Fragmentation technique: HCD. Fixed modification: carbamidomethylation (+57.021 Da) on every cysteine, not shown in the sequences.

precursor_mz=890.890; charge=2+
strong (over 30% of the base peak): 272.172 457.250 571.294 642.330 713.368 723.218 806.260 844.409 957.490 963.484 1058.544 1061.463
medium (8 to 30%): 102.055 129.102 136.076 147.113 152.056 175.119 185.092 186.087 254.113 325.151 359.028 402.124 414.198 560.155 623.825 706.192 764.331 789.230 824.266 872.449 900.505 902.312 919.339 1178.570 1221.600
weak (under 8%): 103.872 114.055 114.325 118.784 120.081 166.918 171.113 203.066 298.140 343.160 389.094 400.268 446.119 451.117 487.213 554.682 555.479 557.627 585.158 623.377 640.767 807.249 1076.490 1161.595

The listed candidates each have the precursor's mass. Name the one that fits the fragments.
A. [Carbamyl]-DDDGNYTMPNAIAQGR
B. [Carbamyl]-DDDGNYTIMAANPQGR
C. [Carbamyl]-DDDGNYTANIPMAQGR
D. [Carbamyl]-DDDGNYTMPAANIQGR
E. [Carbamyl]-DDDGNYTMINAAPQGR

Best fit: B
Per candidate, the matched b and y ions number 9 for A, 14 for B, 9 for C, 9 for D and 11 for E.

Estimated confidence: 90%
Labelled peaks: {"175.119": "y1", "457.250": "y4", "571.294": "y5", "642.330": "y6", "713.368": "y7", "844.409": "y8", "957.490": "y9", "1058.544": "y10", "1221.600": "y11", "389.094": "b3", "446.119": "b4", "560.155": "b5", "723.218": "b6", "824.266": "b7", "414.198": "y8-NH3^2+", "706.192": "b6-NH3", "806.260": "b7-H2O", "807.249": "b7-NH3", "919.339": "b8-H2O", "186.087": "int(AN)", "402.124": "int(DDGN)", "136.076": "immonium Y"}